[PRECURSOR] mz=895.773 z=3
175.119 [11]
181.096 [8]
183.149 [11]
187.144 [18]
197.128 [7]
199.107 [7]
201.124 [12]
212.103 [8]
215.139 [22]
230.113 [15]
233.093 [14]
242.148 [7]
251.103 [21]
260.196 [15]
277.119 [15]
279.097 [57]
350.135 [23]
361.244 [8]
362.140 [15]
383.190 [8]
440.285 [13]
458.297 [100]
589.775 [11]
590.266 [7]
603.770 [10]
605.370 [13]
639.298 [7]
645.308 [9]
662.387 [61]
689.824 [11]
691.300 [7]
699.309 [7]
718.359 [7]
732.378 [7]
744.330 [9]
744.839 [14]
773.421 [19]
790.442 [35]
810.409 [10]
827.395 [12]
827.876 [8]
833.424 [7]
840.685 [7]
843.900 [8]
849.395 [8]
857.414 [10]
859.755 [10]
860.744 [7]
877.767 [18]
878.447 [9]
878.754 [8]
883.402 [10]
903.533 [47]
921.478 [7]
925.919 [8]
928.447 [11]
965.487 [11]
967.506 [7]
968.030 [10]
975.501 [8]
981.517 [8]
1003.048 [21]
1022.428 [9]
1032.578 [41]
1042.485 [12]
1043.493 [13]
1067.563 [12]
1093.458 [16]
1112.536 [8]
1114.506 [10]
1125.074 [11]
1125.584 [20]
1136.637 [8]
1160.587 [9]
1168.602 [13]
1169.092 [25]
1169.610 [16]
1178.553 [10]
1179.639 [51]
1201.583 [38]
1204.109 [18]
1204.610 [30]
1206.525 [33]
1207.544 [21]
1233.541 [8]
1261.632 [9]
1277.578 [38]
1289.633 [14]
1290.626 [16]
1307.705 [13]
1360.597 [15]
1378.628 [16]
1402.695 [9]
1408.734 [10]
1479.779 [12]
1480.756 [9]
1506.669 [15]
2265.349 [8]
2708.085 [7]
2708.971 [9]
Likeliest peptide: YDASDEANRALATQFELQGFPTIK
Match confidence: confident
Molecular formula: C119H181N31O40
Calculated mass: 2684.3082 Da
Share of listed intensity explained: 64%
Bonds covered: 20 of 23
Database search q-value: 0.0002
Protein: Protein disulfide-isomerase (PDI2, A0A9E7VCB0)
Precursor neutral mass: 2684.297 Da
Stretches of unproven order: A7-R9, I23-K24
Identified fragments: {"181.096": "int(PT-H2O)", "187.144": "int(TI-CO)", "197.128": "int(TI-H2O)", "199.107": "int(PT)", "212.103": "int(TQ-H2O)", "215.139": "int(TI)", "230.113": "int(TQ)", "242.148": "int(LQ)", "251.103": "a2", "260.196": "y2", "277.119": "int(FE)", "279.097": "b2", "350.135": "b3", "361.244": "y3", "440.285": "y4-H2O", "458.297": "y4", "603.770": "b11^2", "605.370": "y5", "639.298": "b12^2", "662.387": "y6", "689.824": "b13^2", "744.839": "b14-H2O^2", "773.421": "y7-NH3", "790.442": "y7", "827.395": "b15^2", "883.402": "b16-NH3^2", "903.533": "y8", "1003.048": "y18^2", "1022.428": "b9", "1032.578": "y9", "1067.563": "y19^2", "1093.458": "b10", "1114.506": "b20^2", "1125.074": "y20^2", "1125.584": "y20^2 M+1", "1168.602": "y21^2", "1179.639": "y10", "1204.109": "y22^2", "1204.610": "y22^2 M+1", "1206.525": "b11", "1261.632": "y23^2", "1277.578": "b12", "1307.705": "y11", "1360.597": "b13-H2O", "1378.628": "b13", "1408.734": "y12", "1479.779": "y13", "1506.669": "b14"}

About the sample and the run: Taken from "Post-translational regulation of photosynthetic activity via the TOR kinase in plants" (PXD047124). In terms of species, the sample is from Nicotiana benthamiana. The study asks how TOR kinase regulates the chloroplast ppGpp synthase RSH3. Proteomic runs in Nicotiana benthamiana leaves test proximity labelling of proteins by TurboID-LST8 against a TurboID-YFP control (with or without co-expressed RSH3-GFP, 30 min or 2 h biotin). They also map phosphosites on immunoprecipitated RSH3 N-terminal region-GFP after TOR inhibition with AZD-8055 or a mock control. The sample: material: leaf. Digestion protease: trypsin. Recorded with HCD fragmentation (instrument: Q Exactive).